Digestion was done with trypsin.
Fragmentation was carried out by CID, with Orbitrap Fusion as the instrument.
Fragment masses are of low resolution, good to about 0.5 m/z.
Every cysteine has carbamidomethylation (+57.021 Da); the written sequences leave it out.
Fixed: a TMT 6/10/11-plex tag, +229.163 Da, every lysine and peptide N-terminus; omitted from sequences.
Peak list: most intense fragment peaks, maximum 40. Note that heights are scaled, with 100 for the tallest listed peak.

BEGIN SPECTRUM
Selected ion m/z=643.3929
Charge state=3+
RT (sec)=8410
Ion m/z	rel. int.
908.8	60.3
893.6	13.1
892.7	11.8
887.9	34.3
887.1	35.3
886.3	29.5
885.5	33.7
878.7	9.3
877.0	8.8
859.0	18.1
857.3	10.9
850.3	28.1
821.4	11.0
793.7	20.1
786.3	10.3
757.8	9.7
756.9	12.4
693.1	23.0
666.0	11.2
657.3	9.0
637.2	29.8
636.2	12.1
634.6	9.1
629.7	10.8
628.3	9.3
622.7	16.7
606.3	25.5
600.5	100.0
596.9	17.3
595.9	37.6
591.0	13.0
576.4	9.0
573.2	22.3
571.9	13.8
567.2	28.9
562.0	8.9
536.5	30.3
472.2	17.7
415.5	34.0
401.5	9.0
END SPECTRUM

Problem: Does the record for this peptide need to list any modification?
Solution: No reportable modification.

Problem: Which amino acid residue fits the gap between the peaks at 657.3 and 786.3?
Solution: A gap of 129.0 fits glutamate (E), residue mass 129.0.

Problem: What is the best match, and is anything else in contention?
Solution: IKELEAEIQQLR (confidence 99%)

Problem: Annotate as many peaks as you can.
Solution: {"y5": 657.3, "y6": 786.3, "y7": 857.3, "y11^2": 793.7, "b3^2": 415.5, "b5^2": 536.5, "b6^2": 571.9, "b8^2": 693.1, "b9^2": 756.9}

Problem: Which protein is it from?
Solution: Protein diaphanous homolog 2 (DIAPH2, O60879), residues 525 to 536.

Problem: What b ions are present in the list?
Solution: b3, b5, b6, b8 and b9.